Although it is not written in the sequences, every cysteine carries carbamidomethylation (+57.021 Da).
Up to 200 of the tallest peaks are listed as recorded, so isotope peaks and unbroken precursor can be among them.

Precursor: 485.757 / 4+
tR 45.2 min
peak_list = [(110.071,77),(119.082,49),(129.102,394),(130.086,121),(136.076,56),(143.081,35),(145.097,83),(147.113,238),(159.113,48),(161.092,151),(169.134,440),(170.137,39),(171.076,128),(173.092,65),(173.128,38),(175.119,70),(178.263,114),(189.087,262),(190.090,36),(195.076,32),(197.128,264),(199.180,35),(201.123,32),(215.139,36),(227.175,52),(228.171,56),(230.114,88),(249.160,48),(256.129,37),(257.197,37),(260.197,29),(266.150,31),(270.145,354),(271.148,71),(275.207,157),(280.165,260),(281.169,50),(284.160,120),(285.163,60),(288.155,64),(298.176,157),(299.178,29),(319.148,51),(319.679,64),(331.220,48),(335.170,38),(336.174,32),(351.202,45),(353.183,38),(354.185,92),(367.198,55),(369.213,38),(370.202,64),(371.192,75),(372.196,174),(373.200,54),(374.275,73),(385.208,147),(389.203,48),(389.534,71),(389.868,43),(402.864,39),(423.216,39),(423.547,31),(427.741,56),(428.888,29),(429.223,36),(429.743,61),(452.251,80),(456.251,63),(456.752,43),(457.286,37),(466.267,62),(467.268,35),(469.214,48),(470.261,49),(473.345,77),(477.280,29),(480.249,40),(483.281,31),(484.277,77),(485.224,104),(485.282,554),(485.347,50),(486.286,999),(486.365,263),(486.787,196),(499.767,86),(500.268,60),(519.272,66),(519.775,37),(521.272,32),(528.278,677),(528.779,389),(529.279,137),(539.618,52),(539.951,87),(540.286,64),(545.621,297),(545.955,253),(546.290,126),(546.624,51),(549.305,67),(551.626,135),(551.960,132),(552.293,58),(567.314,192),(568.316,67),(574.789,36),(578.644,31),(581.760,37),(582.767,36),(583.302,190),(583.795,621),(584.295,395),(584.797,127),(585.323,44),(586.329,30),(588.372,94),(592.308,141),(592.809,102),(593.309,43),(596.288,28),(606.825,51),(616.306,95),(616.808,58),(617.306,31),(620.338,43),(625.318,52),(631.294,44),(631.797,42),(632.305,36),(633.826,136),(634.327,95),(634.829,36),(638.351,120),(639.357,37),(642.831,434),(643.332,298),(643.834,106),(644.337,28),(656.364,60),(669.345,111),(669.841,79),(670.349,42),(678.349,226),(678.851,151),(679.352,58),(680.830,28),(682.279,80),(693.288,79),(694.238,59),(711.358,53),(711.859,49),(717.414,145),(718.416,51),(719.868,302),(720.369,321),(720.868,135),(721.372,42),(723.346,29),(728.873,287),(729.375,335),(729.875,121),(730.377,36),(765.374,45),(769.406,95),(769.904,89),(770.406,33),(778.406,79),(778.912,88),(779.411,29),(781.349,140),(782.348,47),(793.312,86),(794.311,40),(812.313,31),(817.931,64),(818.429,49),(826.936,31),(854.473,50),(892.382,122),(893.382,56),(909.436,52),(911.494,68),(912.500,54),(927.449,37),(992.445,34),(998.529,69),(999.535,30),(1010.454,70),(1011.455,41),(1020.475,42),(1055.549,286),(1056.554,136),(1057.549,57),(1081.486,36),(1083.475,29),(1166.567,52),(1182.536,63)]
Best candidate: TSVPVTATQGSGHEDVVKK - near certain, 99%
Modified residues: none
Formula: C82H138N24O30
Intensity explained: 65%
Source protein: Uncharacterized protein YHR097C (YHR097C, P38809)
Neutral mass: 1938.999 Da
Order not fixed by the main ion series: T1-S2
Peak identities: 147.113 (y1), 275.207 (y2), 374.275 (y3), 473.345 (y4), 588.372 (y5), 717.414 (y6), 854.473 (y7), 427.741 (y7++), 911.494 (y8), 456.251 (y8++), 998.529 (y9), 499.767 (y9++), 1055.549 (y10), 528.278 (y10++), 592.308 (y11++), 642.831 (y12++), 428.888 (y12+++), 678.349 (y13++), 728.873 (y14++), 778.406 (y15++), 519.272 (y15+++), 826.936 (y16++), 551.626 (y16+++), 189.087 (b2), 288.155 (b3), 385.208 (b4), 585.323 (b6), 656.364 (b7), 129.102 (y1-H2O), 130.086 (y1-NH3), 257.197 (y2-H2O), 583.302 (y11-H2O++), 583.795 (y11-NH3++), 633.826 (y12-H2O++), 669.345 (y13-H2O++), 719.868 (y14-H2O++), 769.406 (y15-H2O++), 817.931 (y16-H2O++), 171.076 (b2-H2O), 270.145 (b3-H2O), 367.198 (b4-H2O), 466.267 (b5-H2O), 567.314 (b6-H2O), 638.351 (b7-H2O), 161.092 (a2), 145.097 (internal TA-CO), 169.134 (internal VP-CO), 173.092 (internal TA), 173.128 (internal VT-CO), 197.128 (internal VP), 201.123 (internal VT), 228.171 (internal VK), 230.114 (internal TQ), 266.150 (internal SVP-H2O), 280.165 (internal PVT-H2O), 284.160 (internal SVP), 298.176 (internal PVT), 369.213 (internal PVTA), 470.261 (internal PVTAT), 110.071 (imm. H), 170.137 (internal VP-CO isotope), 190.090 (b2 isotope), 271.148 (b3-H2O isotope), 281.169 (internal PVT-H2O isotope), 299.178 (internal PVT isotope), 429.223 (y12+++ isotope), 456.752 (y8++ isotope), 467.268 (b5-H2O isotope), 500.268 (y9++ isotope), 528.779 (y10++ isotope), 529.279 (y10++ 2nd isotope), 551.960 (y16+++ isotope), 552.293 (y16+++ 2nd isotope), 568.316 (b6-H2O isotope), 584.295 (y11-NH3++ isotope), 584.797 (y11-NH3++ 2nd isotope), 586.329 (b6 isotope), 592.809 (y11++ isotope), 593.309 (y11++ 2nd isotope), 634.327 (y12-H2O++ isotope), 634.829 (y12-H2O++ 2nd isotope), 639.357 (b7-H2O isotope), 643.332 (y12++ isotope), 643.834 (y12++ 2nd isotope), 644.337 (y12++ 3rd isotope), 669.841 (y13-H2O++ isotope), 670.349 (y13-H2O++ 2nd isotope), 678.851 (y13++ isotope), 679.352 (y13++ 2nd isotope), 718.416 (y6 isotope), 720.369 (y14-H2O++ isotope), 720.868 (y14-H2O++ 2nd isotope), 721.372 (y14-H2O++ 3rd isotope), 729.375 (y14++ isotope), 729.875 (y14++ 2nd isotope), 730.377 (y14++ 3rd isotope), 769.904 (y15-H2O++ isotope), 770.406 (y15-H2O++ 2nd isotope), 778.912 (y15++ isotope), 779.411 (y15++ 2nd isotope), 818.429 (y16-H2O++ isotope), 912.500 (y8 isotope), 999.535 (y9 isotope), 1056.554 (y10 isotope), 1057.549 (y10 2nd isotope)

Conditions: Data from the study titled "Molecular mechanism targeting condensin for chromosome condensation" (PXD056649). Origin (species): Saccharomyces cerevisiae. Purified proteins crosslinked with BS3 (or EDC/NHS), resolved by SDS-PAGE, bands reduced, alkylated, digested with GluC plus trypsin or trypsin only; EASY-Spray 50 cm C18 nanoLC, Orbitrap Fusion Lumos, high/high MS and MS2 in Orbitrap. The sample: material: recombinant full-length Sgo1 with condensin holo-complex; treatment: BS3 crosslinking; extract: gel band, GluC then trypsin digest. The peptides result from digestion with trypsin. Mass spectrometer used: Orbitrap Fusion Lumos.